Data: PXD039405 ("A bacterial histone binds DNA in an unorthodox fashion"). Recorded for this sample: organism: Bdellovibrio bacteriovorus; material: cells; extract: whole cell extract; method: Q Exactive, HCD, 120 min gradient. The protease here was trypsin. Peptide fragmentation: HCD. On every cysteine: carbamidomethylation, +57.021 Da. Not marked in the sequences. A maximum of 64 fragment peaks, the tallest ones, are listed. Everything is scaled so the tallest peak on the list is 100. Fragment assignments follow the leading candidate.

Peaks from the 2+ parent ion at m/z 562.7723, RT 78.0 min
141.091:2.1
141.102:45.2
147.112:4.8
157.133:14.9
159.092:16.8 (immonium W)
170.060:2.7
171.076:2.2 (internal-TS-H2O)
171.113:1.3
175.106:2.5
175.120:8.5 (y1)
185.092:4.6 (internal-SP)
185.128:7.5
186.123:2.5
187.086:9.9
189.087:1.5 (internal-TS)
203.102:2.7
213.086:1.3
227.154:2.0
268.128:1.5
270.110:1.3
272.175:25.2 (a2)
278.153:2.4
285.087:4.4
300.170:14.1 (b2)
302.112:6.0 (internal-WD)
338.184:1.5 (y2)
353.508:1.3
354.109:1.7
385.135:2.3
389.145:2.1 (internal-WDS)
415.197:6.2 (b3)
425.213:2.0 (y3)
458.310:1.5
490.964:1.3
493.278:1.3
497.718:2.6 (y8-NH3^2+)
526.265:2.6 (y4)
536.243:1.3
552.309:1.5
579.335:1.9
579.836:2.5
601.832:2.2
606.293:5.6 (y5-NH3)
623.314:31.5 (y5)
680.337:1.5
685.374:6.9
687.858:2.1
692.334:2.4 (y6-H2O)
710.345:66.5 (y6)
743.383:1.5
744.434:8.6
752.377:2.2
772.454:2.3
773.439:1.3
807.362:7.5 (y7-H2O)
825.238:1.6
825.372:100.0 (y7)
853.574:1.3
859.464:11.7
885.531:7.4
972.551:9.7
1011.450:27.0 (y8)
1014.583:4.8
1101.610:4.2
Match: IWDSPTSYR
Confidence in the match: confident
Molecular formula: C51H73N13O16
Monoisotopic mass: 1123.5298 Da
Bonds covered: 8 of 8
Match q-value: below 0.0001
Source protein: UDP-3-O-acyl-N-acetylglucosamine deacetylase (lpxC, Q6MKC0)
Residues: 272-280
Observed mass: 1123.530 Da